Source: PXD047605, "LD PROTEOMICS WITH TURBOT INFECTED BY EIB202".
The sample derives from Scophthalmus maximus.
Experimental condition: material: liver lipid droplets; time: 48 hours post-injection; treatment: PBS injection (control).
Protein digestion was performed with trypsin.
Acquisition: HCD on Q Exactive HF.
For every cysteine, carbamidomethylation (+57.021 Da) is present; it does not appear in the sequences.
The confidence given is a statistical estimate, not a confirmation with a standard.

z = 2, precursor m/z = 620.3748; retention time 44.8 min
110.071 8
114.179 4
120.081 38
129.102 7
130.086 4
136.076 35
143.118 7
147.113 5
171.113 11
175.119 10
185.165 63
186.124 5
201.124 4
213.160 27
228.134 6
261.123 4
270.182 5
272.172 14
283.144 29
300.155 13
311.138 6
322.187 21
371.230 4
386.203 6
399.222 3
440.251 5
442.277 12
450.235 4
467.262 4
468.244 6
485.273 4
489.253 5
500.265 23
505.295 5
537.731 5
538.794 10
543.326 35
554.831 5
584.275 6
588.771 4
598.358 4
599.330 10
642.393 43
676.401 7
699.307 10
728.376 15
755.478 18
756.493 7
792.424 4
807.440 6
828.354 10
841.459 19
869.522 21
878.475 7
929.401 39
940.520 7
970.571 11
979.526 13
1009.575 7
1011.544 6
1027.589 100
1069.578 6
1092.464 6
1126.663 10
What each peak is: y1 175.119, a2 185.165, int. VT 201.124, b2 213.160, int. NL 228.134, b3 270.182, y2 272.172, b4 371.230, int. GTNL 386.203, y4 442.277, b5-H2O 467.262, b5-NH3 468.244, b5 485.273, y10-H2O^2+ 505.295, y5 543.326, y11-H2O^2+ 554.831, b6 598.358, y6 642.393, y7 755.478, y8 869.522, y9 970.571, y10-H2O 1009.575, y10 1027.589, y11 1126.663
Best hit: IVGTNLVTGLPR
Estimated confidence: confident, 99%
Formula: C55H98N16O16 | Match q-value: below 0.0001 | Measured neutral mass: 1238.735 Da | Order taken from the database: G9-L10
Apparently also in the isolation window: VAEVLEVPPMR, charge 2, m/z 620.34; its peaks: b2 171.113, b3 300.155, b4 399.222, y4 500.265, y5 599.330, y6 728.376, y7 841.459, y9 1069.578